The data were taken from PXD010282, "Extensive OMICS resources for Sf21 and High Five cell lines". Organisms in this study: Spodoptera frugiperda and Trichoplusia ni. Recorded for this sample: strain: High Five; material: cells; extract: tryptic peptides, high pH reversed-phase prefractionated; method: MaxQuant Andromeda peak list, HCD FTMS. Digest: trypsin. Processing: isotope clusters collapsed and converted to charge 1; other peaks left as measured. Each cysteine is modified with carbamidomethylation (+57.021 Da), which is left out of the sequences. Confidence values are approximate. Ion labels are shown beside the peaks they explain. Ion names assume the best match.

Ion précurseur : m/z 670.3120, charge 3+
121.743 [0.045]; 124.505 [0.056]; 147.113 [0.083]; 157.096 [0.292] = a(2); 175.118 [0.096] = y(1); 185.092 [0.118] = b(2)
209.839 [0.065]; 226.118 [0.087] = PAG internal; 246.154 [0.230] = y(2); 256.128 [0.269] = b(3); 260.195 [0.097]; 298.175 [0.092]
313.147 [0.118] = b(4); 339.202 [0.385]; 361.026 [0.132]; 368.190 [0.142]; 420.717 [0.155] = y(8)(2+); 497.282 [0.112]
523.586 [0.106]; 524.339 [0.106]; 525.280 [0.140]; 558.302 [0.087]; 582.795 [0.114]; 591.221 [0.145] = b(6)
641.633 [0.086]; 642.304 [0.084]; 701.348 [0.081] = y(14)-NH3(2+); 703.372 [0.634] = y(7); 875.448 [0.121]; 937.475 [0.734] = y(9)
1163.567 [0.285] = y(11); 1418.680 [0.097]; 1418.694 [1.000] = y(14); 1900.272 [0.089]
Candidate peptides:
1. SPAGMM[Oxidation]PGTPEPHGSLAEAR (0.55)
2. SPAGM[Oxidation]MPGTPEPHGSLAEAR (0.45)
Source protein: Collagen alpha-1(I) chain-like isoform X1 (LOC113498103, A0A7E5VZS5); Taxon: Trichoplusia ni